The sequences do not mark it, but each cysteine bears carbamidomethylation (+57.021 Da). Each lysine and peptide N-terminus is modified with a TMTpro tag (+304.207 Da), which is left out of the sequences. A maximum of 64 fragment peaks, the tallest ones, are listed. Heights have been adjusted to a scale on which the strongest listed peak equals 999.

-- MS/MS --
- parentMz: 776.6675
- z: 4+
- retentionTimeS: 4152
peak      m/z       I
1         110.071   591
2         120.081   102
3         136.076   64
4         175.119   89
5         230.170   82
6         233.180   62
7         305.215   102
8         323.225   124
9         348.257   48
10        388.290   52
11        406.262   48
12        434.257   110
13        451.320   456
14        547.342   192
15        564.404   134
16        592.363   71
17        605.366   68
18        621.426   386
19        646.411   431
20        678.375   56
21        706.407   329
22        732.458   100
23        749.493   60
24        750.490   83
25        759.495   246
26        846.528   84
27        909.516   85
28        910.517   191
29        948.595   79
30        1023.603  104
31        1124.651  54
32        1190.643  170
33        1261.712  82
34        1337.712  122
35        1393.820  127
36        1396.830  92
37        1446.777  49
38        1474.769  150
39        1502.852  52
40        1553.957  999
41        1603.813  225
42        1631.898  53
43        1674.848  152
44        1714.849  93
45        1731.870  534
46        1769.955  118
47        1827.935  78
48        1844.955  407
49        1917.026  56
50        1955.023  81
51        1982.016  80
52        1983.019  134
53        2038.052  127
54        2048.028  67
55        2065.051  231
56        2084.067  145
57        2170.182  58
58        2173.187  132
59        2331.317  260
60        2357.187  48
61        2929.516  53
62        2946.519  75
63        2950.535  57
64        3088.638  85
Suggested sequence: ELVLSNNDFHEAGIHTLCQGLK, probability 90%
PTMs: only the fixed ones; Elemental formula: C124[13C]14H221N33[15N]4O41S; Calculated monoisotopic mass: 3102.6417 Da; Mass error: -0.3 ppm; Backbone bonds with an ion: 9 of 21; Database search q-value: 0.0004; Source protein: Ribonuclease inhibitor (Rnh1, P29315); Organism: Rattus norvegicus; Neutral mass: 3102.641 Da; Stretches of unproven order: N6-L17, C18-Q19
Ion assignments:
  110.07 imm(H)
  120.08 imm(F)
  305.22 cleaved tag
  406.26 a1
  434.26 b1
  451.32 y1
  547.34 b2
  564.40 y2
  621.43 y3
  646.41 b3
  732.46 y4-NH3
  759.50 b4
  846.53 b5
  909.52 y5
  2065.05 b16-NH3

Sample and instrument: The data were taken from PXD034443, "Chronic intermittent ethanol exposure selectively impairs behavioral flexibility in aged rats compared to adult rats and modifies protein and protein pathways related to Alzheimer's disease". The material is from Rattus norvegicus. Digestion: trypsin. For these measurements the instrument was Q Exactive HF.